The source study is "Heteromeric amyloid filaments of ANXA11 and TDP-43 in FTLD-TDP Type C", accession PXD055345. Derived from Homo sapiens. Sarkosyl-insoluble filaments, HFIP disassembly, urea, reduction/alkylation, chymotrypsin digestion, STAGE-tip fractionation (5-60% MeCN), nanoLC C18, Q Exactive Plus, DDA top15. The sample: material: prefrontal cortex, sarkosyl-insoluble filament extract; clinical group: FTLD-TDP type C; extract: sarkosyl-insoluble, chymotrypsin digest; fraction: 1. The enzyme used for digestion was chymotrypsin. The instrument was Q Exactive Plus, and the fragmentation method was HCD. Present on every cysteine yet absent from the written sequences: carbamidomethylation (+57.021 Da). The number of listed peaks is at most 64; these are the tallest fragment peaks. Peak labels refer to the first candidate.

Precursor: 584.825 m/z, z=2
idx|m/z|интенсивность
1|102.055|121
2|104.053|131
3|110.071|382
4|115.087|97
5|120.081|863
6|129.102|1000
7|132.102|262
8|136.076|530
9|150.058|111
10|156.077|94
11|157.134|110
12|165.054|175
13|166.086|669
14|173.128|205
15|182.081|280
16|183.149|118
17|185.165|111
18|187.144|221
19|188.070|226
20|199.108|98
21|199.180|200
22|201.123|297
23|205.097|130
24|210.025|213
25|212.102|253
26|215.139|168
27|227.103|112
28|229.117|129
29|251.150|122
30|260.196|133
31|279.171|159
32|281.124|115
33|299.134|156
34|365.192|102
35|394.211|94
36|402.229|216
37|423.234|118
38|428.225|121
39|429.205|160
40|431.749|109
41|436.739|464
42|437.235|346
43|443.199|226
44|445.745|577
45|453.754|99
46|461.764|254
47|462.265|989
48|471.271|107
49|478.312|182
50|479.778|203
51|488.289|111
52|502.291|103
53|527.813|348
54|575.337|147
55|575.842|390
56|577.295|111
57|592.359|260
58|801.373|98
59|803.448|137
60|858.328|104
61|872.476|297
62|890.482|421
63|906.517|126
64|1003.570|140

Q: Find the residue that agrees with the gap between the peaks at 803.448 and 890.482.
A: The distance between the peaks is 87.034, which fits the residue mass of serine (S), 87.032.

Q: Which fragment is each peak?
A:
166.086  y1+
279.171  y2+
577.295  y5+
478.312  b4+
592.359  b5+
803.448  b7+
402.229  b7++
890.482  b8+
445.745  b8++
1003.570  b9+
502.291  b9++
575.337  b5-NH3+
872.476  b8-H2O+
436.739  b8-H2O++
437.235  b8-NH3++
281.124  PNS-H2O internal
299.134  PNS internal
365.192  HIN internal
110.071  immonium H
120.081  immonium F

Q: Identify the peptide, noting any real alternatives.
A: KVHINPNSLF
Certainty: secure
Runners-up: -

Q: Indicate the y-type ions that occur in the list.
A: y1, y2 and y5.